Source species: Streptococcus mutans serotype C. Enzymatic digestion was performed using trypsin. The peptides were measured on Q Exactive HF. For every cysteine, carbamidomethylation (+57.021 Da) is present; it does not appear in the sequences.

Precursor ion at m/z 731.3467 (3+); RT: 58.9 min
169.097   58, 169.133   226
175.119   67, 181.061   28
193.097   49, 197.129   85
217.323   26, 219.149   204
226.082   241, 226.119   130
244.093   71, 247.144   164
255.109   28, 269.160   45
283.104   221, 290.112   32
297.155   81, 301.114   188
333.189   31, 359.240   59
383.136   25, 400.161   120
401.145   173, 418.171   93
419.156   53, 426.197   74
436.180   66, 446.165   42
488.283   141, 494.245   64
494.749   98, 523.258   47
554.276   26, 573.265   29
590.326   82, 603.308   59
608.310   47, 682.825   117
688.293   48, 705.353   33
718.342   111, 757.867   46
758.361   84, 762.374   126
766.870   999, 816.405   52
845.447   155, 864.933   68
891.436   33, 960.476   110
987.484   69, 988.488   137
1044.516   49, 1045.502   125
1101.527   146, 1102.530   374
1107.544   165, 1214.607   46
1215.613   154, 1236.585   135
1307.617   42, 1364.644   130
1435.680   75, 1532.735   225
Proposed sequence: ENGYPVPAGAEFDNKDEALR
Chance of being right: 99%
Mods: none; Chemical formula: C95H142N26O34; Theoretical neutral mass: 2191.0182 Da; Mass error: +0.0 ppm; Cleavages seen: 16 of 19; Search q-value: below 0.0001; Species: Streptococcus mutans; Precursor neutral mass: 2191.018 Da; Residues the ladder does not order: E1-N2, N14-K15, A18-L19
Fragment annotation:
169.097 internal-PA
169.133 internal-PV-CO
175.119 y1
197.129 internal-PV
226.082 b2-H2O
226.119 internal-PAG
244.093 b2
283.104 b3-H2O
297.155 internal-PAGA
301.114 b3
359.240 y3
426.197 internal-PAGAE
446.165 b4-H2O
488.283 y4
554.276 y9²⁺
573.265 internal-PAGAEF
603.308 y5
682.825 y12²⁺
718.342 y13²⁺
757.867 y14-H2O²⁺
758.361 y14-NH3²⁺
766.870 y14²⁺
816.405 y15²⁺
845.447 y7
864.933 y16²⁺
960.476 y8
1107.544 y9
1236.585 y10
1307.617 y11
1364.644 y12
1435.680 y13
1532.735 y14
Probable second peptide in the scan: FVIGGPQGDSGLTGR, 2+, precursor 730.88. Ions: b2 247.144, y3 333.189, y6 590.326, y7 705.353, y8 762.374, y10 987.484, y12 1101.527, y13 1214.607